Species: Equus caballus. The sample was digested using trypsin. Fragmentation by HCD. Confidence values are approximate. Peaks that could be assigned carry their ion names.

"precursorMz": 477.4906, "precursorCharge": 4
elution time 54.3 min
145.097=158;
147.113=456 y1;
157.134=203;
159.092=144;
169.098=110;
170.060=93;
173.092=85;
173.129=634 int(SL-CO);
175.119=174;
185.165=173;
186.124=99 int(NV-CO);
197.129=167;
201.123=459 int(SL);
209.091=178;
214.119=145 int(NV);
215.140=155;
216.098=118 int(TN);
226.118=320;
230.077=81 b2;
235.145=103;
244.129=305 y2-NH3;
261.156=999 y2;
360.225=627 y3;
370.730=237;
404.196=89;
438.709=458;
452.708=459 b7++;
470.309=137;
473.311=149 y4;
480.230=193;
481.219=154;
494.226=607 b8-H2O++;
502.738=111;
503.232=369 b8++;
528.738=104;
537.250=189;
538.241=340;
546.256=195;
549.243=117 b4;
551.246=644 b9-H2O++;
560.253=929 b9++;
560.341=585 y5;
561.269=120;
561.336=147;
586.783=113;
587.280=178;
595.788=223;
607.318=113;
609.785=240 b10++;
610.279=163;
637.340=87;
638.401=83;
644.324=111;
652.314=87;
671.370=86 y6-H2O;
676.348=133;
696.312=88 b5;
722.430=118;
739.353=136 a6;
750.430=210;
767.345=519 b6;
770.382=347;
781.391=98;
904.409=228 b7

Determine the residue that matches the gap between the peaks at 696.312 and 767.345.
The spacing comes out at 71.033. That corresponds to alanine (A), residue mass 71.037.

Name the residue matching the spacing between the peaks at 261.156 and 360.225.
With a residue mass of 99.068, valine (V) matches the gap of 99.069.

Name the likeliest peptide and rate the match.
DNYRFAHTNVESLVNK
How sure: confident
Next best: none close

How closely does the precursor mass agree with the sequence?
The mass error is 0.0 ppm, as the calculated m/z is 477.4906.

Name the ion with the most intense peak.
m/z 261.156: y2, the last 2 residues (NK), charge 1+.

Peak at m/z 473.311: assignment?
The m/z 473.311 peak is y4, meaning the last 4 residues (LVNK), charge 1+.